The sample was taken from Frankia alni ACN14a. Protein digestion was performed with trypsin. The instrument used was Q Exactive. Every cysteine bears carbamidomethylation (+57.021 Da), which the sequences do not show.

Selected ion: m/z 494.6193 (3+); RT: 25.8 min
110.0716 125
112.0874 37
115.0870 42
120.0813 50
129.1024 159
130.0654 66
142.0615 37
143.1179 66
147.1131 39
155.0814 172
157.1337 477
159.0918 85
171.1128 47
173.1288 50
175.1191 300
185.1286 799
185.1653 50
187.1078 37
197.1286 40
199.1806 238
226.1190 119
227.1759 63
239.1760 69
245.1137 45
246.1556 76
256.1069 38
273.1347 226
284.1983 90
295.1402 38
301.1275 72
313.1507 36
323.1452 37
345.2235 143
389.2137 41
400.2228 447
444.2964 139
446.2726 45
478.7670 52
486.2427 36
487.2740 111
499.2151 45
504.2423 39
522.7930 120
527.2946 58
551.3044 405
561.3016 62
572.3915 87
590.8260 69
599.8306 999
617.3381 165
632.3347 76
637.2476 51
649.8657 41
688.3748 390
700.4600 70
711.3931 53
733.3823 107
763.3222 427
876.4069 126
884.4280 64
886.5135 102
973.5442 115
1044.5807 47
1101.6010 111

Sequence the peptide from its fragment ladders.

Converting the precursor at m/z 494.6193 (3+) to neutral mass gives 1480.836 Da.

y ions in order from the C-terminus, measured from water plus a proton (19.018):
y1 175.1191: +156.1013 = R
y2 246.1556: +71.0365 = A
y3 345.2235: +99.0679 = V
y4 444.2964: +99.0729 = V
y5 572.3915: +128.0951 = K
y(n) 886.5135: +314.1220 = possibly Q + W
y(n) 973.5442: +87.0307 = S
y(n) 1044.5807: +71.0365 = A
y(n) 1101.6010: +57.0203 = G
The gap from the last y ion to the whole peptide (MH+) is 380.24, which corresponds to unidentified residues

The b-ion series, read from the N-terminus, with a start of 1.007 (one proton):
b2 185.1286: +184.1213 = possibly A + L/I
b3 284.1983: +99.0697 = V

Given the precursor mass, the b ion at 284.1983 and the y ion at 1101.6010 break bonds that are 97.05 apart: P

That gives (184.1213 Da)VPGAS(314.1220 Da)KVVAR; these steps do not settle the rest.

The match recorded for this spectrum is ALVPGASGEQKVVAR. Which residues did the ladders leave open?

184.1213: AL, 184.121 by calculation
314.1220: GEQ, 314.123 by calculation
The whole peptide comes to 1480.836 Da, against 1480.836 measured.

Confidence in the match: 99%
Marked peaks:
imm(R-NH3)	112.0874
internal VA-CO	143.1179
internal PG	155.0814
a2	157.1337
internal VA	171.1128
y1	175.1191
b2	185.1286
internal VP	197.1286
internal PGA	226.1190
y2	246.1556
b3	284.1983
internal PGAS	313.1507
y3	345.2235
y12+++	400.2228
y4	444.2964
y9-NH3++	478.7670
y9++	487.2740
internal PGASGE	499.2151
y10++	522.7930
y11++	551.3044
y5	572.3915
y12-H2O++	590.8260
y12++	599.8306
y8	886.5135
y9	973.5442
y10	1044.5807
y11	1101.6010
Probable second peptide in the scan: ILGSDDVDR (2+), giving b2 227.1759, y3 389.2137, y4 504.2423, y7 763.3222, y8 876.4069